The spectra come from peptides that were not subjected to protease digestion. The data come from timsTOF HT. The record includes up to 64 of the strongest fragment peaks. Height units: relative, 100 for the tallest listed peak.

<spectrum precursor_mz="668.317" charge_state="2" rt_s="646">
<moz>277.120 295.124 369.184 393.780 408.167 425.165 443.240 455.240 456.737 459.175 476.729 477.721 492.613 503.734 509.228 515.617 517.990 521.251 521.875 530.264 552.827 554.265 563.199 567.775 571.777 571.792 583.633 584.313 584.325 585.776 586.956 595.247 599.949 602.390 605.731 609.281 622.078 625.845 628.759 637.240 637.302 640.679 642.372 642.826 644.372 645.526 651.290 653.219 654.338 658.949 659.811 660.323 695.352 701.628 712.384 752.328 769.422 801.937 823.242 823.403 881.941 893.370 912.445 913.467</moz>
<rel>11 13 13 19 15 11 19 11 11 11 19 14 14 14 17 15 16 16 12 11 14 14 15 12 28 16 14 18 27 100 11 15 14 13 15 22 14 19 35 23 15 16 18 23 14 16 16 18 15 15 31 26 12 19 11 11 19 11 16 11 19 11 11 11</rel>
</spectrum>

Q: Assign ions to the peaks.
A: y2 (295.12), b3 (369.18), b5 (584.31), b6 (712.38), b8 (912.45), b8(2+) (456.74), b9(2+) (521.25), b10(2+) (585.78), y2-18 (277.12), b6-17 (695.35), precursor-17(2+) (659.81)

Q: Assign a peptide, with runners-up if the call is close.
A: [Gln->pyro-Glu]-QTRSKQAEEEF, confident, 99%

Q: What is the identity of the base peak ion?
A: You are looking at b10(2+) at m/z 585.776, which corresponds to the first 10 residues (QTRSKQAEEE), charge 2+.

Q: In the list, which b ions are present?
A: b3, b5, b6, b8, b9 and b10.